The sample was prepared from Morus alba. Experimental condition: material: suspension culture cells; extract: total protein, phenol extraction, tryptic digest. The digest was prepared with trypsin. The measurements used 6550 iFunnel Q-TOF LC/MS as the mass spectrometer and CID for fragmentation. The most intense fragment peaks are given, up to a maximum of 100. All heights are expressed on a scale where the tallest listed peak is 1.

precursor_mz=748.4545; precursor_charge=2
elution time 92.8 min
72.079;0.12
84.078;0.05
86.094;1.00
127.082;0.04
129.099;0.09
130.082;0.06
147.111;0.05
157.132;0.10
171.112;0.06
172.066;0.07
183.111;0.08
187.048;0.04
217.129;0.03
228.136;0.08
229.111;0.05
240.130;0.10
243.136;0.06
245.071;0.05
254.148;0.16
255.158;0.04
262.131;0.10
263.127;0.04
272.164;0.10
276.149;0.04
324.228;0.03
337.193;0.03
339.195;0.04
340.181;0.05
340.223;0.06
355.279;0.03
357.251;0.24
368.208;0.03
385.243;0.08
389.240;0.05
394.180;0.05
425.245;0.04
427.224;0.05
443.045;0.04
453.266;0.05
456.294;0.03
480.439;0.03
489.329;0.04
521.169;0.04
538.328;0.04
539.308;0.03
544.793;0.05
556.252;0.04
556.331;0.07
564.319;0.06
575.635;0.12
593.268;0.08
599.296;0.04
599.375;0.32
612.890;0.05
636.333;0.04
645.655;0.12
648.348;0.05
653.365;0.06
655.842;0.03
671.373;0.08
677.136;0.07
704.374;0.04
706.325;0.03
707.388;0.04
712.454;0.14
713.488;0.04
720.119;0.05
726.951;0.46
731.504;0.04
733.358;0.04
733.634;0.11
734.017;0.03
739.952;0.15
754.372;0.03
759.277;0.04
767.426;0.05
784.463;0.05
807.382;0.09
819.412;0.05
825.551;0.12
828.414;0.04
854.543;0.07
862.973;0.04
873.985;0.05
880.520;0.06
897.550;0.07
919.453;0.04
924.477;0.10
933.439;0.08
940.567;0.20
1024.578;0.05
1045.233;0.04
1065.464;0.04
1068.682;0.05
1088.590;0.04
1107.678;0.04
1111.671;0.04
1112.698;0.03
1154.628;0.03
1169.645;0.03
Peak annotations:
- 86.094: imm. L/I
- 599.375: y5
- 357.251: a4
- 940.567: y8
- 254.148: b3-18
- 739.952: precursor-17^2
- 712.454: y6
- 825.551: y7
- 272.164: b3
- 183.111: b2-18
- 671.373: b6
- 385.243: b4
- 556.331: y9^2
- 897.550: b8
- 653.365: b6-18
- 880.520: b8-17
- 784.463: b7
- 767.426: b7-17
- 147.111: y1
- 612.890: y10^2
- 389.240: y3
- 538.328: b5-18
- 1111.671: y9
- 1107.678: b10
- 324.228: int. IIP
Possible identities:
* ISAIK(carb)DIIPLLEK, fairly confident
PTMs: carbamylation on K5
Molecular formula: C69H122N16O20
Error: -5.1 ppm
Bonds covered: 8 of 12
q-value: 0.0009
Measured neutral mass: 1494.894 Da